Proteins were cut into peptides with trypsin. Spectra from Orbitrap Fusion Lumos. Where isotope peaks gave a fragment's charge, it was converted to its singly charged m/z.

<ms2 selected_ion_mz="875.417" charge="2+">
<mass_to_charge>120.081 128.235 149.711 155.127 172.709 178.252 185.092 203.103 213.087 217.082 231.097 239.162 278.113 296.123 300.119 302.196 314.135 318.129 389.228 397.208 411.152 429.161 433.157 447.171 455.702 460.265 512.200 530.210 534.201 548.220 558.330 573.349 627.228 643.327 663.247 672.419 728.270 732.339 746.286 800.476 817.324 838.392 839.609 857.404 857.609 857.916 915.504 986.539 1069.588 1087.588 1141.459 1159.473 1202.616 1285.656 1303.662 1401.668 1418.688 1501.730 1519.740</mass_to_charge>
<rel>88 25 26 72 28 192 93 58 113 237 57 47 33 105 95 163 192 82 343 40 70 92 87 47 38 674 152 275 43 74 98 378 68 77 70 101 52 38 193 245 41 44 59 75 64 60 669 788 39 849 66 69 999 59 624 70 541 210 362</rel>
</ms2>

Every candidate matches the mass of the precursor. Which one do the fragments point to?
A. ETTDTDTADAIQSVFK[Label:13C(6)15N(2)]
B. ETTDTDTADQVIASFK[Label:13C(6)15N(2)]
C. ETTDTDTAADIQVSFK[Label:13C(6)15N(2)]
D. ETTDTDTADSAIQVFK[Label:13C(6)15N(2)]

Choice B, ETTDTDTADQVIASFK[Label:13C(6)15N(2)]. Matched b and y ion counts: 14 for A, 18 for B, 14 for C and 14 for D.

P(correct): 99%
Fragment matches: 155.127: y1, 302.196: y2, 389.228: y3, 460.265: y4, 573.349: y5, 672.419: y6, 800.476: y7, 915.504: y8, 986.539: y9, 1087.588: y10, 1202.616: y11, 1303.662: y12, 1418.688: y13, 1519.740: y14, 231.097: b2, 447.171: b4, 548.220: b5, 663.247: b6, 1285.656: y12-H2O, 643.327: y12-H2O++, 1401.668: y13-NH3, 1501.730: y14-H2O, 213.087: b2-H2O, 314.135: b3-H2O, 429.161: b4-H2O, 530.210: b5-H2O, 746.286: b7-H2O, 817.324: b8-H2O, 1159.473: b11-H2O, 203.103: a2, 217.082: int. TD, 300.119: int. TTD-H2O, 318.129: int. TTD, 433.157: int. TDTD, 120.081: imm(F)